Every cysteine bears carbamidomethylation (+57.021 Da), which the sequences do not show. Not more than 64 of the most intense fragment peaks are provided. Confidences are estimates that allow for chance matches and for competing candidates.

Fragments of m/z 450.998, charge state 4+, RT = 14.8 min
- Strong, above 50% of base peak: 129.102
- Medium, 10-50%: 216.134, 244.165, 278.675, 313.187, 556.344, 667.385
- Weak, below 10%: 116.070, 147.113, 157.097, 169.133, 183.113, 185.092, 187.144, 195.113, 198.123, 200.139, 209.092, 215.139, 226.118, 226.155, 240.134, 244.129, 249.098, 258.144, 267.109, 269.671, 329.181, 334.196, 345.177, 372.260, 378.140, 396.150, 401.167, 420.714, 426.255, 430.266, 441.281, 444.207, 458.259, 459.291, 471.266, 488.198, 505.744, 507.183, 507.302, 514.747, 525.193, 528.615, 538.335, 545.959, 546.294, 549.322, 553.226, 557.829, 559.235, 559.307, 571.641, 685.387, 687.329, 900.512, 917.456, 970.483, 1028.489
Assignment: AKEDDKTLSKEPSKPK
Confidence: 99%
Could also be: none close
Modified residues: none
Molecular formula: C77H133N21O28
Explained intensity: 67%
Organism: Homo sapiens
Order not fixed by the main ion series: A1-K2, S9-K10
Fragment assignments: y1-H2O at 129.10 | y1 at 147.11 | b2-NH3 at 183.11 | b2 at 200.14 | y2-H2O at 226.16 | y2 at 244.17 | y5-H2O 2+ at 269.67 | y5 2+ at 278.68 | internal PSK at 313.19 | b3 at 329.18 | y6-H2O 2+ at 334.20 | internal DKT at 345.18 | y3 at 372.26 | internal KTLS at 430.27 | y4-H2O at 441.28 | b4 at 444.21 | internal DKTL at 458.26 | y4 at 459.29 | internal KEDD at 488.20 | y9 2+ at 507.30 | y5-H2O at 538.34 | y5 at 556.34 | y10 2+ at 557.83 | b5 at 559.24 | y6 at 685.39 | b6 at 687.33 | y8 at 900.51 | b9-H2O at 970.48

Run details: Taxon: Homo sapiens. Sample details: clinical group: histologically normal; time: adult; material: frontal cortex; extract: basic reversed-phase peptide fractionation; method: basic reversed-phase fractionation, LTQ Orbitrap Elite; fraction: 02. Cleaved with trypsin. Precursor fragmentation: HCD.